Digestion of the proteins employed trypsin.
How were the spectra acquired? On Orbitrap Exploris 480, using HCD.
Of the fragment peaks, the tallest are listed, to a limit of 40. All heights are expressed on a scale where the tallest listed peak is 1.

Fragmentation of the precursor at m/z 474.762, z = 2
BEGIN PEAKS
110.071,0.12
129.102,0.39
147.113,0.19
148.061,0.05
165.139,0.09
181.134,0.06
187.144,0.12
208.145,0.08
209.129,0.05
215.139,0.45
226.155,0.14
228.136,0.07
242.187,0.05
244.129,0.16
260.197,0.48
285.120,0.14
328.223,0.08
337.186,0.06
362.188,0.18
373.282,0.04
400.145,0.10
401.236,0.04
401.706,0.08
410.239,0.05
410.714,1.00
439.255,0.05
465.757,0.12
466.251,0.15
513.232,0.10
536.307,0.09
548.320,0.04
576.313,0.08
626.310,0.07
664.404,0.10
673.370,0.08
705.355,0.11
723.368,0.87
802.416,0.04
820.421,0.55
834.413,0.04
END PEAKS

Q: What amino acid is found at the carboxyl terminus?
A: Glutamate (E).

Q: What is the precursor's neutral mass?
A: 947.509 Da [(m/z − 1.00728) × 2].

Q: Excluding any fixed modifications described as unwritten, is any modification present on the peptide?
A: None to report.

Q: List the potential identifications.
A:
- KPPIIDHE (99%)

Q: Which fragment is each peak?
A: 110.071: imm H, 148.061: y1, 208.145: b2-H2O, 209.129: b2-NH3, 226.155: b2, 285.120: y2, 362.188: y6++, 400.145: y3, 401.236: b7++, 401.706: y7-H2O++, 410.714: y7++, 439.255: int(PIID), 465.757: parent-H2O++, 466.251: parent-NH3++, 513.232: y4, 536.307: int(PPIID), 576.313: int(PIIDH), 626.310: y5, 664.404: b6, 673.370: int(PPIIDH), 705.355: y6-H2O, 723.368: y6, 802.416: y7-H2O, 820.421: y7

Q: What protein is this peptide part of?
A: Dissimilatory-type sulfite reductase subunit beta (dsrB, A0A6N7IRC3, Desulfofundulus thermobenzoicus), residues 212 to 219 (other genes whose proteins hold it: 1).

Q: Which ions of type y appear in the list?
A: y1, y2, y3, y4, y5, y6 and y7.

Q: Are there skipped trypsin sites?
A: The peptide contains none.